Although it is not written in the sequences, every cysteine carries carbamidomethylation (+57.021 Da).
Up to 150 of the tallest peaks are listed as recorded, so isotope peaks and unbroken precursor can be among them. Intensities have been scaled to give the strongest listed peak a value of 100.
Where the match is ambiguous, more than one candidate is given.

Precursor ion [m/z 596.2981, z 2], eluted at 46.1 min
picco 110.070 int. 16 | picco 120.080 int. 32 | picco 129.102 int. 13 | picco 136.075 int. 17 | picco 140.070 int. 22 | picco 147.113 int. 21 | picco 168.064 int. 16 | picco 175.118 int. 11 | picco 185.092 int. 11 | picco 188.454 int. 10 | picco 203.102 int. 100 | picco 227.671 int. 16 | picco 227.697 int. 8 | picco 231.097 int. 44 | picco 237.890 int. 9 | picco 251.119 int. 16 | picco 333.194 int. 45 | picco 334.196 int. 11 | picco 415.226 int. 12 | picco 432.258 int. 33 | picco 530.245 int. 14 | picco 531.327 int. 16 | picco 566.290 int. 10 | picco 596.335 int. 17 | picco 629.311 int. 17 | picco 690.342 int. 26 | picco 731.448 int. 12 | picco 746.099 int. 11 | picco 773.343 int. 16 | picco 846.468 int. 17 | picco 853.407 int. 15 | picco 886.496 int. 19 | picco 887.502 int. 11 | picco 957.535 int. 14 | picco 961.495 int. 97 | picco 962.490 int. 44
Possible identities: {"TEDDSLVVWK": "99%"}
Mods: none
Bond coverage: 7 of 9
Protein: Serine/threonine-protein kinase Nek9 (NEK9, Q8TD19)
Measured neutral mass: 1190.582 Da
What each peak is: y1 147.113 | y2 333.194 | y3 432.258 | y4 531.327 | y6 731.448 | y7 846.468 | y8 961.495 | b2 231.097 | y1-H2O 129.102 | y3-NH3 415.226 | a2 203.102 | y2 M+1 334.196 | y8 M+1 962.490

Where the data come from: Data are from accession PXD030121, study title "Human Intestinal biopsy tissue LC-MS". In terms of species, the sample is from Homo sapiens. Experimental condition: material: colon biopsy tissue; clinical group: severe ulcerative colitis; treatment: none (no infliximab history). Protein cleavage by trypsin. Acquired on Orbitrap Exploris 480 with HCD.